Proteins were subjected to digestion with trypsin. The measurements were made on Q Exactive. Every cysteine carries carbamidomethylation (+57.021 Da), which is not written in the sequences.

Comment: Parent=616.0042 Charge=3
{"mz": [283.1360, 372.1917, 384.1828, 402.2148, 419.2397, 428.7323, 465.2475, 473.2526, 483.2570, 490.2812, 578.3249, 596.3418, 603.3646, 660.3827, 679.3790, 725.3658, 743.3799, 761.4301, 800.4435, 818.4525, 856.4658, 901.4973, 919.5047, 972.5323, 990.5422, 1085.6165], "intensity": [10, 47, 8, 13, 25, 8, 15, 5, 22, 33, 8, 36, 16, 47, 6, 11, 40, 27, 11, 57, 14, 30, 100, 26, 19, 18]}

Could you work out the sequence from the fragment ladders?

Taking the precursor at m/z 616.0042 with its charge of 3+, we get a neutral mass of 1844.991 Da.

The y ions, taken from the C-terminus, build up from water plus a proton (19.018):
y? 419.2397: +400.2219 = a stretch that the mass alone does not identify
y? 490.2812: +71.0415 = A
y? 603.3646: +113.0834 = L/I
y? 660.3827: +57.0181 = G
y? 761.4301: +101.0474 = T
y? 818.4525: +57.0224 = G
y? 919.5047: +101.0522 = T
y? 990.5422: +71.0375 = A
Whole peptide (MH+) minus the last y ion: 855.46 = a stretch that the mass alone does not identify

We read the b series from the N-terminus, starting from a proton (1.007):
b? 283.1360: +282.1287 = a stretch that the mass alone does not identify
b? 384.1828: +101.0468 = T
b? 483.2570: +99.0742 = V
b? 596.3418: +113.0848 = L/I
b? 743.3799: +147.0381 = M(+15.99)
b? 856.4658: +113.0859 = L/I

Combined: <282.1287>TVLM[Oxidation]LATGTGLA<400.2219>. These steps give only the mass of each gap. L is written for L/I.

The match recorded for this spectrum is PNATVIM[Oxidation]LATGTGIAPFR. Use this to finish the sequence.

- PNA: calculated 282.133, observed 282.1287
- PFR: calculated 400.222, observed 400.2219
Its calculated mass is 1844.982 Da, and the precursor gives 1844.991.

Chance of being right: 99%
Labelled peaks: y3 419.2397; y4 490.2812; y5 603.3646; y6 660.3827; y7 761.4301; y8 818.4525; y9 919.5047; y10 990.5422; b3 283.1360; b4 384.1828; b5 483.2570; b6 596.3418; b7 743.3799; b8 856.4658; y3-NH3 402.2148; y4-NH3 473.2526; y8-H2O 800.4435; y9-H2O 901.4973; y10-H2O 972.5323; y11-H2O 1085.6165; b5-H2O 465.2475; b6-H2O 578.3249; b7-CH4SO 679.3790; b7-H2O 725.3658